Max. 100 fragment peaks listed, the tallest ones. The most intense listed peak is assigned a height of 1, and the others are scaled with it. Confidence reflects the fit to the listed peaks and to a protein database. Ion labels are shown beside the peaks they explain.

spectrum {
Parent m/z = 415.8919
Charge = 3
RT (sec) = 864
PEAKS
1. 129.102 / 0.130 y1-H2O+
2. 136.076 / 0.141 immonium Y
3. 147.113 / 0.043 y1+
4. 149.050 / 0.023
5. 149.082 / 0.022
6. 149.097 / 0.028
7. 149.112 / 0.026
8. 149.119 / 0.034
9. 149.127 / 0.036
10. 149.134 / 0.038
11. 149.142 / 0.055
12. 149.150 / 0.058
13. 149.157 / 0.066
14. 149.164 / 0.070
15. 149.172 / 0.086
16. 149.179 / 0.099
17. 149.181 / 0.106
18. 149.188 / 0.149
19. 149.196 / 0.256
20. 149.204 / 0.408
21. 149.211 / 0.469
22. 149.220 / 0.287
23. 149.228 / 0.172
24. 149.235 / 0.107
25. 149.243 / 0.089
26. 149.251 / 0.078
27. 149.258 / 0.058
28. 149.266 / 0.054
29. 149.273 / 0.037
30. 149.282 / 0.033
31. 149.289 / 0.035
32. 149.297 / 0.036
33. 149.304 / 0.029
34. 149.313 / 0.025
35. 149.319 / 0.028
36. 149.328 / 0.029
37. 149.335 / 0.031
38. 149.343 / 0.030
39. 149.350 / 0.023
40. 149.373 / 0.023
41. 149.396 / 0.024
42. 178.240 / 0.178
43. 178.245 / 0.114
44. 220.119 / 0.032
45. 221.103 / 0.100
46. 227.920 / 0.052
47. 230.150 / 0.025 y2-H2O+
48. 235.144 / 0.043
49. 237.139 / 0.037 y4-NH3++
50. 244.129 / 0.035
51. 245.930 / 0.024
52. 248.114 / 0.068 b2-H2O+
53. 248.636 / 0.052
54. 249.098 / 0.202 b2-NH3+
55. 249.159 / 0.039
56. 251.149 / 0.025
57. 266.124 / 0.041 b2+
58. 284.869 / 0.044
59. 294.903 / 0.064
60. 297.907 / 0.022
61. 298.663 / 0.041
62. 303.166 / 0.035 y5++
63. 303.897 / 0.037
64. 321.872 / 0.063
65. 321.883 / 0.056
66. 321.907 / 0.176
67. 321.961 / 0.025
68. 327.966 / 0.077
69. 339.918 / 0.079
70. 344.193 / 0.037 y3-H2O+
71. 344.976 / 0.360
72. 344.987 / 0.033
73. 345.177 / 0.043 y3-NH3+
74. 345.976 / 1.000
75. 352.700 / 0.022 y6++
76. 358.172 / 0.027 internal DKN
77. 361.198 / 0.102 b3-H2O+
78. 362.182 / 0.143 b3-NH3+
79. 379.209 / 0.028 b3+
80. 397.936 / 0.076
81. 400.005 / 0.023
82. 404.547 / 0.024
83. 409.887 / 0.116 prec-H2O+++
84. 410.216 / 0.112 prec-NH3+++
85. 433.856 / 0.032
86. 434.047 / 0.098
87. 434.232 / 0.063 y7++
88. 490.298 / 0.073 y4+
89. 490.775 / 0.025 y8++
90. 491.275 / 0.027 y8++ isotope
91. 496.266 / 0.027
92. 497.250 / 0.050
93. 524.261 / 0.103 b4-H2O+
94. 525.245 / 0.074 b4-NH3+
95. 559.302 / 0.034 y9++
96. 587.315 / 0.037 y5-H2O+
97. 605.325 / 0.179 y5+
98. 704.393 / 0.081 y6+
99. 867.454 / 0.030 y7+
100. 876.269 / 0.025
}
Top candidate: QHLYVDKNTK
Posterior probability: 0.99
Molecular formula: C55H88N16O17
Calculated monoisotopic mass: 1244.6513 Da
Precursor mass error: +2.0 ppm
Matched intensity: 25%
Species: Homo sapiens

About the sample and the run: The sample comes from Homo sapiens. Conditions of this sample: material: post mortem brain cortex. Enzyme: trypsin. The spectra come from Orbitrap Fusion Lumos, and fragmentation was by HCD.